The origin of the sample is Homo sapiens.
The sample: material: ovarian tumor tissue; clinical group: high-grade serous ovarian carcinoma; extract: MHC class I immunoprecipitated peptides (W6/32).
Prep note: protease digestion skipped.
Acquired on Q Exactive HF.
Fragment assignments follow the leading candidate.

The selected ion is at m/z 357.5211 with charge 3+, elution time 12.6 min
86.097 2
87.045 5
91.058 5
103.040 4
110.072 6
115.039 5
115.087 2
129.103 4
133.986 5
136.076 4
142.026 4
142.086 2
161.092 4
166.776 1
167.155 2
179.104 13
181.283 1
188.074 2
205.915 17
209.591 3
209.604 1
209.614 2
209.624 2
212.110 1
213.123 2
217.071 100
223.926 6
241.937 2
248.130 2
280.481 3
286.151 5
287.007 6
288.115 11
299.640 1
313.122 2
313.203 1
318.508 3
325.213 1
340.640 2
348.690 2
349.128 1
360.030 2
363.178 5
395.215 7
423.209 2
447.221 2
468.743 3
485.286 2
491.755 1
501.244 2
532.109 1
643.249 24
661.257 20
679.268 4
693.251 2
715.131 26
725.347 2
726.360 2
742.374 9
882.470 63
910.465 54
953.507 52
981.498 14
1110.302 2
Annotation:
161.09  y2 +AA
485.29  y5 +RPA
286.15  b2 +RE
423.21  b3 +H
212.11  b3++
742.37  b5 +YR
910.47  b7 +PA
981.50  b8 +A
725.35  b5-NH3
363.18  b5-NH3++
447.22  b7-NH3++
395.22  a3
882.47  a7
953.51  a8
110.07  imm(H)
136.08  imm(Y)
Proposed peptides:
#1 REHYRPAAA, confident, 99%
PTMs: none
Monoisotopic mass: 1069.5417 Da
Share of listed intensity explained: 42%
Protein match: Dynein axonemal heavy chain 9 (DNAH9, Q9NYC9)
Protein positions: 3672-3680
Taxon: Homo sapiens
Precursor neutral mass: 1069.541 Da
Stretches of unproven order: R1-E2, P6-A7